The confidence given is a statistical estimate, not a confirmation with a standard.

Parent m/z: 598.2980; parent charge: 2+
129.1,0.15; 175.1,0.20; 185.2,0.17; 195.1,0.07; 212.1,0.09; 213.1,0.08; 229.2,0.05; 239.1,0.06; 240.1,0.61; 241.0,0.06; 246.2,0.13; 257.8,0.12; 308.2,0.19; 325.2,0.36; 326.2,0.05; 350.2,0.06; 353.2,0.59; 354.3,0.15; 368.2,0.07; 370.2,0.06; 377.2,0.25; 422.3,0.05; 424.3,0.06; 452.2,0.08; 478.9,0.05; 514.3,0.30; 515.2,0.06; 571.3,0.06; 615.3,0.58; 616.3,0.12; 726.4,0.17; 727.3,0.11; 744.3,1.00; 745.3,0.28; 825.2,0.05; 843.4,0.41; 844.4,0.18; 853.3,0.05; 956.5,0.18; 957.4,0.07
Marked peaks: [(175.1, "y1 +R"), (246.2, "y2 +A"), (377.2, "y3 +M"), (514.3, "y4 +H"), (615.3, "y5 +T"), (308.2, "y5^2"), (744.3, "y6 +E"), (843.4, "y7 +V"), (422.3, "y7^2"), (956.5, "y8 +L"), (478.9, "y8^2"), (240.1, "b2 +(-17.03)-QQ"), (353.2, "b3 +L"), (452.2, "b4 +V"), (229.2, "y2-NH3"), (726.4, "y6-H2O"), (212.1, "a2"), (325.2, "a3"), (424.3, "a4"), (354.3, "b3 13C"), (515.2, "y4 13C"), (616.3, "y5 13C"), (745.3, "y6 13C"), (844.4, "y7 13C"), (957.4, "y8 13C")]
Candidate sequences: {"(-17.03)-QQLVETHMAR": "99%"}
Elemental formula: C50H82N16O16S
Explained intensity: 84%
Backbone bonds with an ion: 8 of 9
Organism: Mus musculus
Observed mass: 1194.581 Da
Residues the ladder does not order: Q1-Q2

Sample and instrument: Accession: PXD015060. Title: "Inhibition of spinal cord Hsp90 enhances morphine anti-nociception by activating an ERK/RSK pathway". Material from Mus musculus was analysed. The sample: material: spinal cord lysate; extract: SDS-PAGE gel slice, in-gel trypsin digest. Data were collected on Orbitrap Fusion Lumos. MS2 resolution: low (0.5 m/z tolerance).